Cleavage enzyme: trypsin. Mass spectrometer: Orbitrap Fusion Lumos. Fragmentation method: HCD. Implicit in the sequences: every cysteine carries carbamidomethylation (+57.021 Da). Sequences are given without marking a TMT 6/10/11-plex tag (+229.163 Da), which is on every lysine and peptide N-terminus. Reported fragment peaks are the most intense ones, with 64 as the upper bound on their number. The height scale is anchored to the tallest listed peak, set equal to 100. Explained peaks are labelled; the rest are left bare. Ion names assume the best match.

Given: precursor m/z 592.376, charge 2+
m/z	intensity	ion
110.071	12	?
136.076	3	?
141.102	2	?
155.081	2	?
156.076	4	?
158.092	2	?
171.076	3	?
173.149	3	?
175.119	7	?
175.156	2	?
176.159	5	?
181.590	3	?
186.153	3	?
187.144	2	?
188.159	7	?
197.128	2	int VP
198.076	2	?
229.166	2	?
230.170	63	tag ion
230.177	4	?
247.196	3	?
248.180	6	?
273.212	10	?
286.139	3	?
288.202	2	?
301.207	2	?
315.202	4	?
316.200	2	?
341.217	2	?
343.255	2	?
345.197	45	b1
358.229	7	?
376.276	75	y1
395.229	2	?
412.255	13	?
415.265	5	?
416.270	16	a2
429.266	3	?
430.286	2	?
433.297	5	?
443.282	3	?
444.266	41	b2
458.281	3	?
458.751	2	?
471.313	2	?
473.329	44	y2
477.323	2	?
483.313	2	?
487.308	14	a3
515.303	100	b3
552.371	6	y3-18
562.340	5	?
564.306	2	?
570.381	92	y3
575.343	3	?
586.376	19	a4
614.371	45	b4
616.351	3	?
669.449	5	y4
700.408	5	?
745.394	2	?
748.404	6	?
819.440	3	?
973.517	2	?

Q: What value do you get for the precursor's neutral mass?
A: 1182.737 Da, which is the difference m/z − 1.00728 multiplied by 2.

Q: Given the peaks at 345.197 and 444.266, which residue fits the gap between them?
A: Spacing 99.069 -> valine (V), residue mass 99.068.

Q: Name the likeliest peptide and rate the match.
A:
1) DVAVPPK (0.98)

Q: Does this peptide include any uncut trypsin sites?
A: No missed cleavages.

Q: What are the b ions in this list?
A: b1, b2, b3 and b4.